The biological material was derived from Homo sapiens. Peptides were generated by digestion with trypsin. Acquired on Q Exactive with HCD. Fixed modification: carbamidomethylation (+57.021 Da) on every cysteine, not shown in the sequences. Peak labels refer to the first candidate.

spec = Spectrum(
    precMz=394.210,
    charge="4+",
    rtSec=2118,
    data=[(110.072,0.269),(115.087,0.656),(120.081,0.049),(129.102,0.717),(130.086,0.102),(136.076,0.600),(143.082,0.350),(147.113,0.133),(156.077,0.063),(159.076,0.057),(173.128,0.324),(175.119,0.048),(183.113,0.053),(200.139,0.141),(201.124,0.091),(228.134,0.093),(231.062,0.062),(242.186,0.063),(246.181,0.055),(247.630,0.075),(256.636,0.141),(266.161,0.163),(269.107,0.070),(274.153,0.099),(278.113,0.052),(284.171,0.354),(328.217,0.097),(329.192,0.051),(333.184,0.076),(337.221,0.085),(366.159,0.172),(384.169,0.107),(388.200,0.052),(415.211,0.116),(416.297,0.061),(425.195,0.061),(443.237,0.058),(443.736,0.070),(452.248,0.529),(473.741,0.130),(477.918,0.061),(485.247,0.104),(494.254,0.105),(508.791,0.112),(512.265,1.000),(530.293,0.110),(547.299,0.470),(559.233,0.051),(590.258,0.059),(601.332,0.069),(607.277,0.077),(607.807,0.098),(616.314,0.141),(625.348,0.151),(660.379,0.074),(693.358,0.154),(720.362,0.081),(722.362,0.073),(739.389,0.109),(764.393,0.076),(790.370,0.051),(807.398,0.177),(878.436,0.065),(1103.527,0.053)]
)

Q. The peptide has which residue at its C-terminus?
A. Lysine, written K.

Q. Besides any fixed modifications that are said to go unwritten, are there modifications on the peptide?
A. None.

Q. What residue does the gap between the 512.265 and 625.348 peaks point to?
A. The peaks are 113.083 apart, matching leucine or isoleucine (L/I) with residue mass 113.084.

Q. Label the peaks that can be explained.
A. y4+ (512.27); y1-H2O+ (129.10); a2+ (115.09); imm. Y (136.08); y2+ (284.17); b2+ (143.08); internal SL-CO (173.13); imm. H (110.07); internal PMH (366.16); y2-H2O+ (266.16); y5+ (625.35); y4++ (256.64); y10++ (616.31); internal NL-CO (200.14); y1+ (147.11); y3+ (415.21); y6+ (739.39); y4-H2O+ (494.25); y1-NH3+ (130.09); y10-NH3++ (607.81); internal NL (228.13); internal SL (201.12); y6-NH3+ (722.36); internal MH (269.11); internal LK (242.19); y12+++ (477.92); internal AS (159.08); internal SL-H2O (183.11); y9+ (1103.53); internal NY (278.11)

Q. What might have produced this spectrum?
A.
1. AASLKSNYNLPMHK (0.99)

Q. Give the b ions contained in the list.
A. b2.

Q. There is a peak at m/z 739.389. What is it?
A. Peak m/z 739.389 -> y6+: the last 6 residues (NLPMHK), charge 1+.

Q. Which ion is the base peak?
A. It is y4+ at m/z 512.265: the last 4 residues (PMHK), charge 1+.

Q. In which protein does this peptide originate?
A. Large ribosomal subunit protein uL4 (RPL4, P36578), residues 270 to 283.